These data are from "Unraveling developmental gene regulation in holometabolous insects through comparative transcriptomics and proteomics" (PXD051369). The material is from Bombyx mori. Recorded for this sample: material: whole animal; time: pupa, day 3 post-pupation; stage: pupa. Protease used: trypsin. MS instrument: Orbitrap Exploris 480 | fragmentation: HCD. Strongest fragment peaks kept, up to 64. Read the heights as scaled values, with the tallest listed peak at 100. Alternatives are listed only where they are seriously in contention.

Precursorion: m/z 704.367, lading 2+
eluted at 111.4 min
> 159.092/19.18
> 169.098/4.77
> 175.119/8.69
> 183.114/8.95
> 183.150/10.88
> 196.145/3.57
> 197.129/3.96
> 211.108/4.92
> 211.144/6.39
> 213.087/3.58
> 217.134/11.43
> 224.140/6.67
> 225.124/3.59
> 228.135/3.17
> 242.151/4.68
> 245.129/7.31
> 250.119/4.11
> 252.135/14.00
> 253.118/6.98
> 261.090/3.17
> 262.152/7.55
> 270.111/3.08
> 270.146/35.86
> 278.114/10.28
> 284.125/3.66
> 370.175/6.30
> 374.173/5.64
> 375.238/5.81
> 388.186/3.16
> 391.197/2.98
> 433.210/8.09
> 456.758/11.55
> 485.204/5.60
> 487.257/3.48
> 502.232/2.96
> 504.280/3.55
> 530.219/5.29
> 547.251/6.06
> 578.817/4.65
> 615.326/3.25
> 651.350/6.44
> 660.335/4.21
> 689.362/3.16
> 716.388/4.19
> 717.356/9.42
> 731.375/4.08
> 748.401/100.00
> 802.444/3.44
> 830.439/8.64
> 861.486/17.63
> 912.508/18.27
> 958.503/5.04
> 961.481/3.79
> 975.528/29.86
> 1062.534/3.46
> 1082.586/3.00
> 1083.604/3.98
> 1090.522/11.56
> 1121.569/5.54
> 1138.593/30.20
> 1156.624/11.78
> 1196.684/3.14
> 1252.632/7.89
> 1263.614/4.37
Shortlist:
  [+42.0106]-LNYNLPFEISR (prob. 0.75)
Measured neutral mass: 1406.719 Da
Fragment annotation: 175.119 y1, 183.150 int LP-CO, 211.144 int LP, 217.134 int PF-CO, 228.135 int NL, 242.151 a2, 245.129 int PF, 250.119 int NY-CO, 252.135 b2-H2O, 253.118 b2-NH3, 262.152 y2, 270.146 b2, 278.114 int NY, 374.173 int PFE, 375.238 y3, 391.197 int YNL, 433.210 b3, 487.257 y4-NH3, 504.280 y4, 547.251 b4, 651.350 y5, 660.335 b5, 731.375 y6-NH3, 748.401 y6, 861.486 y7, 958.503 y8-NH3, 975.528 y8, 1121.569 y9-NH3, 1138.593 y9, 1252.632 y10